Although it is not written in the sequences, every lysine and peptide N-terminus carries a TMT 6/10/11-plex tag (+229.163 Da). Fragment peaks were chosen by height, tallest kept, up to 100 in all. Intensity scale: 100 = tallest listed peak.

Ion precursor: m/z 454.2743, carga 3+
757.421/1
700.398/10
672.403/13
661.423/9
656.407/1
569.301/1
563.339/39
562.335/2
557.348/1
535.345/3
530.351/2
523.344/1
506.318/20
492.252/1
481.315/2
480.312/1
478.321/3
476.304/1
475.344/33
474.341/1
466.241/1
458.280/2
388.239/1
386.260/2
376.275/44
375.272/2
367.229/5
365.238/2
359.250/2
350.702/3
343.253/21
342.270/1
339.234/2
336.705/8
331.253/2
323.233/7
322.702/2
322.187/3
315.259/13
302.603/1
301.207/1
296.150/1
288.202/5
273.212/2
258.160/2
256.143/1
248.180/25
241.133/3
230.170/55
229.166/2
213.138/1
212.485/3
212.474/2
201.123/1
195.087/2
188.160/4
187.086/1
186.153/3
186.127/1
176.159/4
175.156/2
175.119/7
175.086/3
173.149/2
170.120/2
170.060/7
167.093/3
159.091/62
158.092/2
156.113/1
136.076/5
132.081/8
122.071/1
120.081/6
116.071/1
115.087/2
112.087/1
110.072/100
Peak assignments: {"y_1 +K": 376.275, "y_2 +V": 475.344, "y_3 +W": 661.423, "b_1 +I": 343.253, "b_2 +Y": 506.318, "b_3 +G": 563.339, "b_4 +H": 700.398, "b_4^2+": 350.702, "y_1-NH3": 359.250, "y_3-NH3^2+": 322.702, "a_1": 315.259, "a_2": 478.321, "a_3": 535.345, "a_4": 672.403, "internal-GH-CO": 167.093, "internal-GH": 195.087, "Imm-H": 110.072, "Imm-Y": 136.076, "Imm-W": 159.091, "whole tag": 230.170}
Call: IYGHWVK - almost certain
Error: -4.3 ppm
Backbone bonds with an ion: 6 of 6
Observed mass: 1359.801 Da
Residues the ladder does not order: none

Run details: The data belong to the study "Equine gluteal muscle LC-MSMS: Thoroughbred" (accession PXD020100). Biological source: Equus caballus. Experimental condition: strain: Thoroughbred; material: gluteus medius muscle; mixed groups: 5 RER-susceptible and 5 control horses in one TMT11 multiplex. Protease: trypsin. These spectra were measured on Q Exactive HF.